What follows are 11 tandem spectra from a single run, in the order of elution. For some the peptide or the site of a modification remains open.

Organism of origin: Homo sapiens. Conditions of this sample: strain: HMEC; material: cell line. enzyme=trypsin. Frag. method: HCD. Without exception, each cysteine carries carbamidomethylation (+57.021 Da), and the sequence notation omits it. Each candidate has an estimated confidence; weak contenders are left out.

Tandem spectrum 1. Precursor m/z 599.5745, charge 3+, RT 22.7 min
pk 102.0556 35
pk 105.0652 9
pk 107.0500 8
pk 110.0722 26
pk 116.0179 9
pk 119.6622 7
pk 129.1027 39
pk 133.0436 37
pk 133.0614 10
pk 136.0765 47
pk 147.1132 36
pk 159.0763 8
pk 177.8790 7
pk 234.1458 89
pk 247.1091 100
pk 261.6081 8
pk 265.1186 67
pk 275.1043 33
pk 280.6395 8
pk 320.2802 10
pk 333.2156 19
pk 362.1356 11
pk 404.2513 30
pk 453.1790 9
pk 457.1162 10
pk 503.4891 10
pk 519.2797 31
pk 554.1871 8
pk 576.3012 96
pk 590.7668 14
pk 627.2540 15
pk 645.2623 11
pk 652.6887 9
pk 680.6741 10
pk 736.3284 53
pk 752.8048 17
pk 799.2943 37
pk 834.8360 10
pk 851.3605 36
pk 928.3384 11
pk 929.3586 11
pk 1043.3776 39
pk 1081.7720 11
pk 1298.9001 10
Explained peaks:
m/z 147.1132: y1 +K
m/z 234.1458: y2 +S
m/z 333.2156: y3 +V
m/z 404.2513: y4 +A
m/z 519.2797: y5 +D
m/z 576.3012: y6 +G
m/z 736.3284: y7 +C
m/z 851.3605: y8 +D
m/z 752.8048: y14++
m/z 645.2623: b5
m/z 129.1027: y1-H2O
m/z 275.1043: b2-H2O
m/z 362.1356: b3-H2O
m/z 627.2540: b5-H2O
m/z 928.3384: b8-H2O
m/z 1043.3776: b9-H2O
m/z 102.0556: a1
m/z 265.1186: a2
m/z 110.0722: Imm-H
m/z 133.0436: Imm-C(cam)
m/z 136.0765: Imm-Y
First choice: EYSQHN(deam)GEDCGDAVSK 98%
Measured neutral mass: 1795.702 Da

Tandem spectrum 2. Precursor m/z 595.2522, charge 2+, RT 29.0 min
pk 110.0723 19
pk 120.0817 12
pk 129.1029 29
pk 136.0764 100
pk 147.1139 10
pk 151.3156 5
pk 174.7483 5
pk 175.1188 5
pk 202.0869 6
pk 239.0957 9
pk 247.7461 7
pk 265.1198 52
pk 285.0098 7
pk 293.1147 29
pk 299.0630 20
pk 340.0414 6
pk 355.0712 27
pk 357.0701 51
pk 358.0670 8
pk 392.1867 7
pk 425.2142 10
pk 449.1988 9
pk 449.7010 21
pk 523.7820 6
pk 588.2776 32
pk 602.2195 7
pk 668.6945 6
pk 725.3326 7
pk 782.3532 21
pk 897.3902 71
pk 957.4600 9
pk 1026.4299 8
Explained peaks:
m/z 175.1188: y1 +R
m/z 425.2142: y3 +SY
m/z 588.2776: y4 +Y
m/z 725.3326: y5 +H
m/z 782.3532: y6 +G
m/z 897.3902: y7 +N(deam)
m/z 449.1988: y7++
m/z 1026.4299: y8 +E
m/z 293.1147: b2 +YE
m/z 602.2195: b5 +N(deam)GH
m/z 265.1198: a2
m/z 110.0723: Imm-H
m/z 136.0764: Imm-Y
First choice: YEN(deam)GHYSYR 99%
Measured neutral mass: 1188.490 Da

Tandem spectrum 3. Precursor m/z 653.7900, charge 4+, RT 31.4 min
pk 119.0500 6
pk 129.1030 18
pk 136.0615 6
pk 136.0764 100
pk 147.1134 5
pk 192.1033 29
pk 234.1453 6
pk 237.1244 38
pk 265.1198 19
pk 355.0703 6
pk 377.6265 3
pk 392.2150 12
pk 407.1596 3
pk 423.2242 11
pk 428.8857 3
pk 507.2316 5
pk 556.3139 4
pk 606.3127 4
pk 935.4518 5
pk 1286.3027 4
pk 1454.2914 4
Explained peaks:
m/z 147.1134: y1 +K
m/z 234.1453: y2 +S
m/z 392.2150: y4 +GT
m/z 606.3127: y6 +VD
m/z 265.1198: b2 +YT
m/z 129.1030: y1-H2O
m/z 237.1244: a2
m/z 136.0764: Imm-Y
First choice: YTDGDQN(deam)HQSGSEKEDTIVDGTSK 40%; else YTDGDQ(deam)NHQSGSEKEDTIVDGTSK 20%; else YTDGDQNHQ(deam)SGSEKEDTIVDGTSK 20%; else YTDGDQNHQSGSEKEDTIVDGTSK isolated at M+1 5%
Measured neutral mass: 2611.131 Da

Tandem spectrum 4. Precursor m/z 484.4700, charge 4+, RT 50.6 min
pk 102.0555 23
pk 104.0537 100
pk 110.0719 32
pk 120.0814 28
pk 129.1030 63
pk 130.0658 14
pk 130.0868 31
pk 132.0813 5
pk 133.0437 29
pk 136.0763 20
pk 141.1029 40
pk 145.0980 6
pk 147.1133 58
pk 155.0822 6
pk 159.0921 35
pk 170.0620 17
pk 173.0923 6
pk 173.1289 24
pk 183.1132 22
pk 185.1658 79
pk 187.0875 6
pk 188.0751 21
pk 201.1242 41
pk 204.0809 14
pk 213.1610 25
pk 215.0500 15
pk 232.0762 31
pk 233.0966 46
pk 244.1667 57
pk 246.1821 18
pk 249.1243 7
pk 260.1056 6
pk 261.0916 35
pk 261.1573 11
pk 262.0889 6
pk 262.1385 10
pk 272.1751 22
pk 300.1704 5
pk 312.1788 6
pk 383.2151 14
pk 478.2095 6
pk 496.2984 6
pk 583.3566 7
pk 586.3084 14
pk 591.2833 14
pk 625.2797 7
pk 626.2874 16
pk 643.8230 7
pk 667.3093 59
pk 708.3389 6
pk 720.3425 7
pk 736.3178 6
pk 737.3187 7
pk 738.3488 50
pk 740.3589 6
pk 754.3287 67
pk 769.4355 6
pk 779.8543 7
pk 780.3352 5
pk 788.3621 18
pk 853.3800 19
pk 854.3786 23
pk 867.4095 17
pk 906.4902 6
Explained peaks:
m/z 147.1133: y1 +K
m/z 246.1821: y2 +V
m/z 173.1289: y3++ +V
m/z 583.3566: y5 +HT
m/z 769.4355: y6 +W
m/z 906.4902: y7 +H
m/z 586.3084: y9++ +HQ
m/z 643.8230: y10++ +N(deam)
m/z 708.3389: y11++ +E
m/z 788.3621: y12++ +C
m/z 261.0916: b2 +ME
m/z 129.1030: y1-H2O
m/z 130.0868: y1-NH3
m/z 779.8543: y12-NH3++
m/z 233.0966: a2
m/z 102.0555: Imm-E
m/z 104.0537: Imm-M
m/z 110.0719: Imm-H
m/z 133.0437: Imm-C(cam)
m/z 159.0921: Imm-W
First choice: MEVCEN(deam)HQHWHTVVK 85%
Measured neutral mass: 1933.851 Da

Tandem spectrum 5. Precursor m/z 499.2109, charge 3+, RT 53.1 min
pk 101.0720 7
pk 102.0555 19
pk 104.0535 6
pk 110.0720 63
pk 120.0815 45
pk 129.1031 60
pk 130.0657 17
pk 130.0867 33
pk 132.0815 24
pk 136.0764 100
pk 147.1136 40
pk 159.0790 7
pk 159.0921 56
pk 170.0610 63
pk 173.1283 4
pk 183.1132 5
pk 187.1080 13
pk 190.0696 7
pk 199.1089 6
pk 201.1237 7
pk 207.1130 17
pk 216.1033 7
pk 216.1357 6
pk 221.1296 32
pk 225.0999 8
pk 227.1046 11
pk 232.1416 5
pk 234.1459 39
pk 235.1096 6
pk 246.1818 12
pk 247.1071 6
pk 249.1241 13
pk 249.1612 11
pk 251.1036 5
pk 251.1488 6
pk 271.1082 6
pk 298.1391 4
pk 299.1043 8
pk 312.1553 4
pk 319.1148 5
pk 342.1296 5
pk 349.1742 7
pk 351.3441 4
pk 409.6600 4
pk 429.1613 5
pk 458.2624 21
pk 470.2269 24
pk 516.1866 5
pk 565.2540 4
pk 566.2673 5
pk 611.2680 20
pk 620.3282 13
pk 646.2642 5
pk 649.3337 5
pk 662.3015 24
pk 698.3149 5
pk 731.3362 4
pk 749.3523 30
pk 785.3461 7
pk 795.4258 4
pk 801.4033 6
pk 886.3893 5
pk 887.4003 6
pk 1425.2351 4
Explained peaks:
m/z 147.1136: y1 +K
m/z 234.1459: y2 +S
m/z 349.1742: y3 +N(deam)
m/z 565.2540: y5 +SE
m/z 662.3015: y6 +P
m/z 886.3893: y8 +HS
m/z 129.1031: y1-H2O
m/z 130.0867: y1-NH3
m/z 216.1357: y2-H2O
m/z 646.2642: y11-H2O++
m/z 429.1613: internal PSEN(deam)
m/z 102.0555: Imm-E
m/z 104.0535: Imm-M
m/z 110.0720: Imm-H
m/z 136.0764: Imm-Y
m/z 159.0921: Imm-W
m/z 887.4003: y8 isotope
First choice: WEYMHSPSEN(deam)SK 99%
Measured neutral mass: 1494.611 Da

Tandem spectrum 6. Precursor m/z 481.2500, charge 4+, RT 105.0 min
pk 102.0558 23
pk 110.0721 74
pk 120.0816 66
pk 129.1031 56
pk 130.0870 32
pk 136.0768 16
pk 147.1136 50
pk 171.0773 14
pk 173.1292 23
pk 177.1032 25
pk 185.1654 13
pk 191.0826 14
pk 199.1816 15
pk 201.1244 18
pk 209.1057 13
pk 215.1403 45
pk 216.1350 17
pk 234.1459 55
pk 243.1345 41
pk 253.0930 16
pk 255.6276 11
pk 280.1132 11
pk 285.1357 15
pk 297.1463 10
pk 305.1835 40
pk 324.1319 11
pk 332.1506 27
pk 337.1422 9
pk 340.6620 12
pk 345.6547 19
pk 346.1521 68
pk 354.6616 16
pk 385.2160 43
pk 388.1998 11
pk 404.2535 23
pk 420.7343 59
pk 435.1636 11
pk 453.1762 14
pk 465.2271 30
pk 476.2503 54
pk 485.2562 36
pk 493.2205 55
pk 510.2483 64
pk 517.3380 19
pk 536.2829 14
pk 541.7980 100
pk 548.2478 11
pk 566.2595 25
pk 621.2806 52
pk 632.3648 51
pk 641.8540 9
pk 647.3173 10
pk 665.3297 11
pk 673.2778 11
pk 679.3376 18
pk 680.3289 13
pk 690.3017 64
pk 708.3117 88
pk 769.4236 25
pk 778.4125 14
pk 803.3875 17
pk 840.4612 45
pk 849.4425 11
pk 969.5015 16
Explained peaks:
m/z 147.1136: y1 +K
m/z 234.1459: y2 +S
m/z 305.1835: y3 +A
m/z 404.2535: y4 +V
m/z 517.3380: y5 +I
m/z 632.3648: y6 +D
m/z 769.4236: y7 +H
m/z 385.2160: y7++
m/z 840.4612: y8 +A
m/z 420.7343: y8++
m/z 969.5015: y9 +E
m/z 485.2562: y9++
m/z 541.7980: y10++ +L
m/z 641.8540: y12++ +SL
m/z 129.1031: y1-H2O
m/z 130.0870: y1-NH3
m/z 216.1350: y2-H2O
m/z 476.2503: y9-H2O++
m/z 346.1521: b3-H2O
m/z 493.2205: b4-H2O
m/z 621.2806: b5-H2O
m/z 708.3117: b6-H2O
m/z 354.6616: b6-H2O++
m/z 102.0558: a1
m/z 173.1292: internal SL-CO
m/z 201.1244: internal SL
m/z 209.1057: internal AH
m/z 215.1403: internal LE-CO
m/z 243.1345: internal LE
m/z 253.0930: internal HD
m/z 285.1357: internal HF
m/z 324.1319: internal AHD
m/z 453.1762: internal EAHD
m/z 510.2483: internal PHFQ
m/z 110.0721: Imm-H
m/z 120.0816: Imm-F
First choice: EPHFQSLLEAHDIVASK isolated at M+1 90%
Measured neutral mass: 1920.971 Da (M+1 peak)

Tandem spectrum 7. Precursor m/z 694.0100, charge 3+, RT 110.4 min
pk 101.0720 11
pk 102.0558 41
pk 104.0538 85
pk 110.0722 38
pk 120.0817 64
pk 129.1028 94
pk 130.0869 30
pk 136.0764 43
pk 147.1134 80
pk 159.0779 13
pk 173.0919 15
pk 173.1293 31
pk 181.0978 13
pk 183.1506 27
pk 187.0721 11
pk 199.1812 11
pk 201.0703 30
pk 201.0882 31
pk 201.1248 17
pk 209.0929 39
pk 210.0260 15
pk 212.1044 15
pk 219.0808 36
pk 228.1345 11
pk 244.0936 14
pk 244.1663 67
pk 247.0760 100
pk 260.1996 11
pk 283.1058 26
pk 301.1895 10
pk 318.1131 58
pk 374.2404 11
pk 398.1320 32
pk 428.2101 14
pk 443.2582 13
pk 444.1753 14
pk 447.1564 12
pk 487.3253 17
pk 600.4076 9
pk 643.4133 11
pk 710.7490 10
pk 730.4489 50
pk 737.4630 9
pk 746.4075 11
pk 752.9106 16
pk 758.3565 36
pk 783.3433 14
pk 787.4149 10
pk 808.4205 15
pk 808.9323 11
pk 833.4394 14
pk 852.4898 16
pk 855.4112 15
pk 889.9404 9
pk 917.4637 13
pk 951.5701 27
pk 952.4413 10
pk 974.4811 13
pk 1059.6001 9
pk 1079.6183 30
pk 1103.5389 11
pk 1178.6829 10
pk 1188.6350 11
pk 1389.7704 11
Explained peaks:
m/z 147.1134: y1 +K
m/z 260.1996: y2 +L
m/z 487.3253: y4 +NL
m/z 244.1663: y4++
m/z 600.4076: y5 +L
m/z 737.4630: y6 +H
m/z 852.4898: y7 +D
m/z 951.5701: y8 +V
m/z 1079.6183: y9 +Q
m/z 1178.6829: y10 +V
m/z 1389.7704: y12 +PN
m/z 752.9106: y13++ +D
m/z 917.4637: y16++ +AEQ(deam)
m/z 247.0760: b2 +MD
m/z 318.1131: b3 +A
m/z 447.1564: b4 +E
m/z 129.1028: y1-H2O
m/z 130.0869: y1-NH3
m/z 808.4205: y14-H2O++
m/z 808.9323: y14-NH3++
m/z 219.0808: a2
m/z 159.0779: internal DA-CO
m/z 173.0919: internal AE-CO
m/z 187.0721: internal DA
m/z 201.0882: internal AE
m/z 212.1044: internal PN
m/z 228.1345: internal VQ
m/z 101.0720: Imm-Q
m/z 102.0558: Imm-E
m/z 104.0538: Imm-M
m/z 110.0722: Imm-H
First choice: MDAEQ(deam)DPNVQVDHLNLLK 85%; else MDAEQDPNVQVDHLNLLK isolated at M+1 10%
Measured neutral mass: 2079.008 Da

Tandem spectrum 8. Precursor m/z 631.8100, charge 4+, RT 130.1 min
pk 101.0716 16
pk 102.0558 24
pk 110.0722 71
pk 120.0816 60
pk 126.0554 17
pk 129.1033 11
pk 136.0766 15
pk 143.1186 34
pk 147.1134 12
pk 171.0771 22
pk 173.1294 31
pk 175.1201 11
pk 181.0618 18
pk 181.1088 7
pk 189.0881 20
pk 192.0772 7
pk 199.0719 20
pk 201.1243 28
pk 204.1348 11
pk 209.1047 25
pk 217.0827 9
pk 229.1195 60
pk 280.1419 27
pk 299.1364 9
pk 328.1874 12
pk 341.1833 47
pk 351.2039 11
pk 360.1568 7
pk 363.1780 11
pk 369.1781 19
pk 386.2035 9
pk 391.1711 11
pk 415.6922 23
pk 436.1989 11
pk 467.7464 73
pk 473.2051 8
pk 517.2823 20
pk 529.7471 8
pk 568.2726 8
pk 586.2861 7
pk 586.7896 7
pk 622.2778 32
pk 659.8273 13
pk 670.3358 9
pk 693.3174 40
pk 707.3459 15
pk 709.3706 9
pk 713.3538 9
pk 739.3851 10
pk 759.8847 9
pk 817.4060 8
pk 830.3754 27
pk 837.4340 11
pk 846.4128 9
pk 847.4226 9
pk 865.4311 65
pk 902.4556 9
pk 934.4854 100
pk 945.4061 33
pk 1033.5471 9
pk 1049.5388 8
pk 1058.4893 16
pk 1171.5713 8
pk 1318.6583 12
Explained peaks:
m/z 175.1201: y1 +R
m/z 436.1989: y3 +TC
m/z 622.2778: y4 +W
m/z 693.3174: y5 +A
m/z 830.3754: y6 +H
m/z 415.6922: y6++
m/z 945.4061: y7 +D
m/z 473.2051: y7++
m/z 1058.4893: y8 +I
m/z 529.7471: y8++
m/z 1171.5713: y9 +L
m/z 586.2861: y9++
m/z 659.8273: y10++ +F
m/z 759.8847: y12++ +SI
m/z 865.4311: y14++ +PN
m/z 670.3358: y17+++ +AAH
m/z 713.3538: y18+++ +Q(deam)
m/z 217.0827: b2 +ES
m/z 199.0719: b2-H2O
m/z 369.1781: b4-H2O
m/z 102.0558: a1
m/z 189.0881: a2
m/z 173.1294: internal SI-CO
m/z 181.1088: internal AH-CO
m/z 201.1243: internal SI
m/z 209.1047: internal AH
m/z 229.1195: internal ID
m/z 280.1419: internal AAH
m/z 299.1364: internal PNS
m/z 110.0722: Imm-H
m/z 120.0816: Imm-F
m/z 586.7896: y9++ isotope
First choice: ESGLQ(deam)AAHPNSIFLIDHAWTCR 45%; else ESGLQAAHPNSIFLIDHAWTCR isolated at M+1 30%; else ESGLQAAHPN(deam)SIFLIDHAWTCR 20%
Measured neutral mass: 2523.211 Da

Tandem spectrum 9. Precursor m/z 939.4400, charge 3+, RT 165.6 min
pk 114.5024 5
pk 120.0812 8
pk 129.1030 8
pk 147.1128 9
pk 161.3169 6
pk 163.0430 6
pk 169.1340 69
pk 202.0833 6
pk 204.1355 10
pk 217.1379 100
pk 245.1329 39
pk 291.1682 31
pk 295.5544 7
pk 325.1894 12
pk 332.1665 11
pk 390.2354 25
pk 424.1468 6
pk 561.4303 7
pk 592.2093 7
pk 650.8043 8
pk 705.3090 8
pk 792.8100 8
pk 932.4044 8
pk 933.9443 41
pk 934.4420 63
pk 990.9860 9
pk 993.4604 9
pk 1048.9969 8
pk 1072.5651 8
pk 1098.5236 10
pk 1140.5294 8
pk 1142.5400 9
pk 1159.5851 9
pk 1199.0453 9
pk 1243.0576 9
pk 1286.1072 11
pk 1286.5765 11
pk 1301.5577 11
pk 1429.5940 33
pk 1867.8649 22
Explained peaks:
m/z 147.1128: y1 +K
m/z 204.1355: y2 +G
m/z 291.1682: y3 +S
m/z 390.2354: y4 +V
m/z 993.4604: y9
m/z 1140.5294: y10 +F
m/z 1429.5940: y12 +EC
m/z 933.9443: y16++
m/z 1098.5236: y19++ +TDL
m/z 1199.0453: y21++ +NS
m/z 1286.1072: y23++ +SS
m/z 245.1329: b2 +LM
m/z 332.1665: b3 +S
m/z 1159.5851: b11
m/z 129.1030: y1-H2O
m/z 932.4044: b9-NH3
m/z 1142.5400: b11-NH3
m/z 217.1379: a2
m/z 202.0833: internal SN
m/z 325.1894: internal PLN
m/z 120.0812: Imm-F
m/z 934.4420: y16++ isotope
First choice: LMSSNSTDLPLNIECFMNDKDVSGK isolated at M+1 45%; else LMSSNSTDLPLN(deam)IECFMNDKDVSGK 35%; else LMSSN(deam)STDLPLNIECFMNDKDVSGK 5%
Measured neutral mass: 2815.298 Da (M+1 peak)

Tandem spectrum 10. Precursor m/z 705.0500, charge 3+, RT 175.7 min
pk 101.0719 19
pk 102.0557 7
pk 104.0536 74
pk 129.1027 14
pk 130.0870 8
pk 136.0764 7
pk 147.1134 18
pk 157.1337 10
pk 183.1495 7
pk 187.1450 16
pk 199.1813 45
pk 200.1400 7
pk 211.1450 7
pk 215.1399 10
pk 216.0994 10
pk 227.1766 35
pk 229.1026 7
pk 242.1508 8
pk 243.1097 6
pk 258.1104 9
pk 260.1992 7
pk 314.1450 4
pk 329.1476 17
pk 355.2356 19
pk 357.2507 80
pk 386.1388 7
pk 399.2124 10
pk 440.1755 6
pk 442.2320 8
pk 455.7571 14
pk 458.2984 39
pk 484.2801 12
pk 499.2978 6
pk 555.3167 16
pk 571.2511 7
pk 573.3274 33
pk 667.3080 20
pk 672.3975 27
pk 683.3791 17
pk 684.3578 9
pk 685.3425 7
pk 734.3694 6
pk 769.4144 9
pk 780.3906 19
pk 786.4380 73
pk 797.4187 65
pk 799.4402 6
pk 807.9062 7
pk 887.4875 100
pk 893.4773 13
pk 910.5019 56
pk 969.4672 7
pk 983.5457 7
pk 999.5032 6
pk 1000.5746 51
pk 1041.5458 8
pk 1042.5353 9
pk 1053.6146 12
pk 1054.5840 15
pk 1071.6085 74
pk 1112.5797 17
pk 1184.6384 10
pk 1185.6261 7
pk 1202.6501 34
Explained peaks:
m/z 147.1134: y1 +K
m/z 260.1992: y2 +L
m/z 357.2507: y3 +P
m/z 458.2984: y4 +T
m/z 573.3274: y5 +D
m/z 672.3975: y6 +V
m/z 786.4380: y7 +N
m/z 887.4875: y8 +T
m/z 1000.5746: y9 +L
m/z 1071.6085: y10 +A
m/z 1202.6501: y11 +M
m/z 227.1766: b2 +IL
m/z 355.2356: b3 +Q
m/z 484.2801: b4 +E
m/z 555.3167: b5 +A
m/z 683.3791: b6 +Q
m/z 797.4187: b7 +N
m/z 910.5019: b8 +L
m/z 1041.5458: b9 +M
m/z 1112.5797: b10 +A
m/z 129.1027: y1-H2O
m/z 130.0870: y1-NH3
m/z 769.4144: y7-NH3
m/z 983.5457: y9-NH3
m/z 1054.5840: y10-NH3
m/z 1184.6384: y11-H2O
m/z 1185.6261: y11-NH3
m/z 780.3906: b7-NH3
m/z 893.4773: b8-NH3
m/z 199.1813: a2
m/z 183.1495: internal PL-CO
m/z 187.1450: internal LT-CO
m/z 211.1450: internal PL
m/z 215.1399: internal LT
m/z 216.0994: internal TN
m/z 242.1508: internal LQ
m/z 243.1097: internal QN
m/z 258.1104: internal QE
m/z 314.1450: internal AQN
m/z 329.1476: internal QEA
m/z 442.2320: internal LQEA
m/z 101.0719: Imm-Q
m/z 102.0557: Imm-E
m/z 104.0536: Imm-M
First choice: ILQEAQNLMALTNVDTPLK isolated at M+1 90%
Measured neutral mass: 2112.128 Da (M+1 peak)

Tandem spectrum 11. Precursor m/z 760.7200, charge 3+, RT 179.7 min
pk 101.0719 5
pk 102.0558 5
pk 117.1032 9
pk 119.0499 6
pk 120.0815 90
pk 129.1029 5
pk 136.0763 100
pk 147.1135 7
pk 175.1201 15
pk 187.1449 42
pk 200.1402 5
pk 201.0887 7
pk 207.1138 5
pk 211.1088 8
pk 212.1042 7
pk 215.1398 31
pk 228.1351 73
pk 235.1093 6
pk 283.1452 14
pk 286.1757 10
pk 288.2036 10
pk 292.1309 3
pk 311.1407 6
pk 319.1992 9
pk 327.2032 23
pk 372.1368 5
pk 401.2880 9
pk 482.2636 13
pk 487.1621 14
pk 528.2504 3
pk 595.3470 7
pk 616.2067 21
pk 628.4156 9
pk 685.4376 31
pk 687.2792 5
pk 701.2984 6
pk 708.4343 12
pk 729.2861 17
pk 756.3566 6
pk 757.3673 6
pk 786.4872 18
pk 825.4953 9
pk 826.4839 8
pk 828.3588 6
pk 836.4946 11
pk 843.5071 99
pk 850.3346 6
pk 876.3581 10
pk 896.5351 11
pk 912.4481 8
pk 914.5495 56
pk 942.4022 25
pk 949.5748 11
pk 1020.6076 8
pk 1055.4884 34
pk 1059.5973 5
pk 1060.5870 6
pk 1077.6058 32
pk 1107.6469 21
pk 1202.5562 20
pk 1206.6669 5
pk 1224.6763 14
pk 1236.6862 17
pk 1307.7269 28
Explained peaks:
m/z 175.1201: y1 +R
m/z 288.2036: y2 +L
m/z 401.2880: y3 +L
m/z 628.4156: y5 +NL
m/z 685.4376: y6 +G
m/z 786.4872: y7 +T
m/z 843.5071: y8 +G
m/z 914.5495: y9 +A
m/z 1077.6058: y10 +Y
m/z 1224.6763: y11 +F
m/z 228.1351: b2 +VQ
m/z 327.2032: b3 +V
m/z 942.4022: b8
m/z 1055.4884: b9 +I
m/z 1202.5562: b10 +F
m/z 825.4953: y8-H2O
m/z 826.4839: y8-NH3
m/z 896.5351: y9-H2O
m/z 1059.5973: y10-H2O
m/z 1060.5870: y10-NH3
m/z 1206.6669: y11-H2O
m/z 211.1088: b2-NH3
m/z 200.1402: a2
m/z 207.1138: internal YA-CO
m/z 212.1042: internal PN
m/z 235.1093: internal YA
m/z 283.1452: internal FY-CO
m/z 292.1309: internal YAG
m/z 311.1407: internal FY
m/z 372.1368: internal PNC
m/z 487.1621: internal PNCD
m/z 616.2067: internal PNCDE
m/z 729.2861: internal PNCDEI
m/z 101.0719: Imm-Q
m/z 102.0558: Imm-E
m/z 120.0815: Imm-F
m/z 136.0763: Imm-Y
First choice: VQVPNCDEIFYAGTGNLLLR isolated at M+1 90%
Measured neutral mass: 2279.138 Da (M+1 peak)